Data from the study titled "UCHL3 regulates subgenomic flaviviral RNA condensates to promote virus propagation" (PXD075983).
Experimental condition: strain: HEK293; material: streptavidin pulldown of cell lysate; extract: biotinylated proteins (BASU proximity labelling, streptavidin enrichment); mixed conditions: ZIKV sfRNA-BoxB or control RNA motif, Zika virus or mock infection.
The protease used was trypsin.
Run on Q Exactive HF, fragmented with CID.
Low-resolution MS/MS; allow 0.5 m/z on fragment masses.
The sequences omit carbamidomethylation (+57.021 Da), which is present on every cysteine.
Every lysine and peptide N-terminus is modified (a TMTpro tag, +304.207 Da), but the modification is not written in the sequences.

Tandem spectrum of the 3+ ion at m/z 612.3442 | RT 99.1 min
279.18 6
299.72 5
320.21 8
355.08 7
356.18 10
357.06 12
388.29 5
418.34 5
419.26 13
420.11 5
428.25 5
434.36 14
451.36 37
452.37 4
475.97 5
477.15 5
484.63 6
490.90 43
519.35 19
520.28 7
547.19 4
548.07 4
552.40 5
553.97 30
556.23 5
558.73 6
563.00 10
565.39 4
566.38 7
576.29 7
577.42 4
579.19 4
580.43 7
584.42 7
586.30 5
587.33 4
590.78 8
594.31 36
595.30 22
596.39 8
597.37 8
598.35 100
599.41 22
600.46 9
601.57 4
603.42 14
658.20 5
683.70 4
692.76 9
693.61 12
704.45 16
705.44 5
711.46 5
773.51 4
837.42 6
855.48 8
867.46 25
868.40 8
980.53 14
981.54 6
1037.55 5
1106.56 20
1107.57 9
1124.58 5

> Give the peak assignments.
598.35 y2, 490.90 b7 2+, 451.36 y1, 553.97 b9-H2O 2+, 867.46 b6, 599.41 y2 isotope, 1106.56 b9-H2O, 519.35 b8 2+, 704.45 b5, 980.53 b7, 434.36 b6 2+, 563.00 b9 2+, 356.18 y3 2+, 692.76 b11 2+, 1107.57 b9-H2O isotope, 855.48 y5, 868.40 b6 isotope, 566.38 y7 2+, 981.54 b7 isotope, 428.25 y5 2+, 705.44 b5 isotope, 1037.55 b8, 1124.58 b9, 299.72 y2 2+, 711.46 y3, 452.37 y1 isotope

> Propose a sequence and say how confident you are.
{"GDGGIYIGSIM(ox)K": "99%"}

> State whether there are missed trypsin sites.
Zero missed sites.

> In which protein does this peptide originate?
Segment polarity protein dishevelled homolog DVL-3 (DVL3, Q92997), residues 272 to 283 (other genes whose proteins hold it: 3).

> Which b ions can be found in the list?
b5, b6, b7, b8, b9 and b11.